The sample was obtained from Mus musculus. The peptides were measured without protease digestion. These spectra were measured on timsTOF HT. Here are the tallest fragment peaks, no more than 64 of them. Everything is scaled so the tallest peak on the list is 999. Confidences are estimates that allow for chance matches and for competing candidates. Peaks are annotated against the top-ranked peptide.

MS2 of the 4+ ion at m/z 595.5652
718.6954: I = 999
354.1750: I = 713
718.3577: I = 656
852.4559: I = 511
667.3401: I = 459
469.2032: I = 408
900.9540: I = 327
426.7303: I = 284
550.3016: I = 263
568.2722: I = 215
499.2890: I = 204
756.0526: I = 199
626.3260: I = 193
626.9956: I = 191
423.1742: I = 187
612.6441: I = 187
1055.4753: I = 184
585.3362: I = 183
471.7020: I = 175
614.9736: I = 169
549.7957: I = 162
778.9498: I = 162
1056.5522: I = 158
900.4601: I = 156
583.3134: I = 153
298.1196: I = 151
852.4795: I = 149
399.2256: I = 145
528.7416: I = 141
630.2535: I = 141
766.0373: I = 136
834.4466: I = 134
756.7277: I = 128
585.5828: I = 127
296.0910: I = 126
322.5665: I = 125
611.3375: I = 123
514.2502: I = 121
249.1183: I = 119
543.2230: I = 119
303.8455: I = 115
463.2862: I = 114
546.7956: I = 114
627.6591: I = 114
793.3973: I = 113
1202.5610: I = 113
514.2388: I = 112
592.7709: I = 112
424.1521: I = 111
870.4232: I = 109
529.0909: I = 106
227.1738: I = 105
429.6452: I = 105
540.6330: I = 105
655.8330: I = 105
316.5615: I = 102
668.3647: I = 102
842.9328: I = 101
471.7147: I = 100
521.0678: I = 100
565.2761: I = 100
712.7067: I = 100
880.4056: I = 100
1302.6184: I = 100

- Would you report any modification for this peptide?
  No modification to report.

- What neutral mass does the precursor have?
  2378.232 Da, which is the difference m/z − 1.00728 multiplied by 4.

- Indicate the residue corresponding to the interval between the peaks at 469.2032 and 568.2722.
  A gap of 99.0690 fits valine (V), residue mass 99.0684.

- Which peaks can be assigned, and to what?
  y3 354.1750; y4 469.2032; y5 568.2722; y6 667.3401; y8 852.4559; y8²⁺ 426.7303; y10²⁺ 549.7957; y16³⁺ 583.3134; y17³⁺ 626.3260; y19³⁺ 718.3577; y20³⁺ 756.0526; b2 227.1738; y8-H2O 834.4466; y19³⁺ 13C 718.6954

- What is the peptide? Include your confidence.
  IIFEEHSQSPLFVGKVVDPTH, 99%

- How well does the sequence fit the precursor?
  Computed m/z 595.5640, giving +2.0 ppm error.

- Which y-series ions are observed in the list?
  y3, y4, y5, y6, y8, y10, y16, y17, y19 and y20.

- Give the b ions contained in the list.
  b2.

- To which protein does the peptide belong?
  Alpha-1-antitrypsin 1-5 (Serpina1e, Q00898), residues 392 to 412.